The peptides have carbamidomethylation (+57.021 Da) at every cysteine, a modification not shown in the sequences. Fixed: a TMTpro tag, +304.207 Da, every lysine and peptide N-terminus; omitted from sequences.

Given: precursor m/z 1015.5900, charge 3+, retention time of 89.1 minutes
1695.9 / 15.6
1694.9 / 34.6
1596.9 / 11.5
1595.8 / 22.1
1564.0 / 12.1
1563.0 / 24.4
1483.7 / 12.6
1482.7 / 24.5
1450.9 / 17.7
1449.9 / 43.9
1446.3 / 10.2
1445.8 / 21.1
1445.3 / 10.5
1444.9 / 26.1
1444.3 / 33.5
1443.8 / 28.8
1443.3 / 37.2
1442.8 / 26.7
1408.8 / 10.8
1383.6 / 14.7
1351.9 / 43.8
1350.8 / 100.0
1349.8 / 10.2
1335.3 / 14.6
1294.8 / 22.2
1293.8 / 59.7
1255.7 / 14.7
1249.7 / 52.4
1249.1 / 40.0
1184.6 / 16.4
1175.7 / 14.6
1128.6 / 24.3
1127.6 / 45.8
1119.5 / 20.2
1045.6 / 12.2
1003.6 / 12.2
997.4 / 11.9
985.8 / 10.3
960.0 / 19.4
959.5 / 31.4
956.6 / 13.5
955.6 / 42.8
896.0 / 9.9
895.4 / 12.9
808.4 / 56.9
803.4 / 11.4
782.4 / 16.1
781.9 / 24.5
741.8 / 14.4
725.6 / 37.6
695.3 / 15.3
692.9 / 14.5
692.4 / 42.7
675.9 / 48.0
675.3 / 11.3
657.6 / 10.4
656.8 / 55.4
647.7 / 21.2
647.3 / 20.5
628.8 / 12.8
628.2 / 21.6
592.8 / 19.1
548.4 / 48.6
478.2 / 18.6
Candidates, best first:
#1 ATAFLFGDGAGAVIVGPSKEPK 0.99
Monoisotopic mass: 3043.7528 Da; Mass error: -1.5 ppm; Backbone bonds with an ion: 14 of 21; Protein's organism: Streptomyces formicae; Measured neutral mass: 3043.748 Da; Order not fixed by the main ion series: T2-F4, G7-D8, P17-E20, P21-K22
Fragment matches: y7 (1350.8) | y6 (1293.8) | b5 (808.4) | b11^2 (656.8) | y2 (548.4) | y7^2 (675.9) | b8 (1127.6) | y8 (1449.9) | y7 isotope (1351.9) | b6 (955.6) | b12^2 (692.4) | b20^2 or y19^2 (1249.1) | y8^2 (725.6) | b15 (1694.9) | y14^2 (959.5) | b13 (1482.7) | y9^2 (781.9) | y9 (1563.0) | b8 isotope (1128.6) | y6 isotope (1294.8) | b14 (1595.8) | y17^2 (1119.5) | y8 isotope (1450.9) | b9 (1184.6) | b15 isotope (1695.9) | b4 (695.3) | b12 (1383.6) | b10 (1255.7) | y21^2 (1335.3) | y18^2 or b19-H2O^2 (1175.7) | b13^2 (741.8) | b6 isotope (956.6) | y12^2 (895.4) | b13 isotope (1483.7) | y16^2 (1045.6) | y9 isotope (1564.0) | b14 isotope (1596.9)

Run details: The sample analysed here came from Streptomyces formicae. Sample details: material: whole-cell biomass; medium: SFM agar; time: 5 days growth. The peptides result from digestion with trypsin. Mass spectrometer: Orbitrap Eclipse. Fragmentation method: CID. Low-resolution MS/MS; allow 0.5 m/z on fragment masses.